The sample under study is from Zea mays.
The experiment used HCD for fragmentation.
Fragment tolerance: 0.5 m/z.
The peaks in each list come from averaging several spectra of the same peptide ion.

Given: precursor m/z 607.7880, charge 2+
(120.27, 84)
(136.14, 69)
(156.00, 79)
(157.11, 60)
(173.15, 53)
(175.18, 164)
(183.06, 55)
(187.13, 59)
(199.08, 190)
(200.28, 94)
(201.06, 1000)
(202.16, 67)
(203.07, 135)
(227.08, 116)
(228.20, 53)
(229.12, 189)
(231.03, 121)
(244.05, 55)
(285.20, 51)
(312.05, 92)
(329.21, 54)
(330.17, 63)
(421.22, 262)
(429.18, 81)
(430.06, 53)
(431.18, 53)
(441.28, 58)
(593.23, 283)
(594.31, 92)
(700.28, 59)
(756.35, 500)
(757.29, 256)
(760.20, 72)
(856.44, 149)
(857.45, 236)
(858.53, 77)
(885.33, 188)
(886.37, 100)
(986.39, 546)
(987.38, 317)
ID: DITEYGDFVR
Assignment confidence: 0.99
Alternatives: none
Modified residues: none
Theoretical neutral mass: 1213.5615 Da
Matched intensity: 67%
Residues whose order the peaks leave open: D1-I2, G6-D7, F8-V9
Ion assignments: y1 +R 175.18, y3 +FV 421.22, y5 +GD 593.23, y6 +Y 756.35, y7 +E 885.33, y8 +T 986.39, b2 +DI 229.12, b3 +T 330.17, b3-18 312.05, b4-18 441.28, a2 201.06, a4 431.18, imm(Y) 136.14, y5 13C 594.31, y6 13C 757.29, y7 13C 886.37, y8 13C 987.38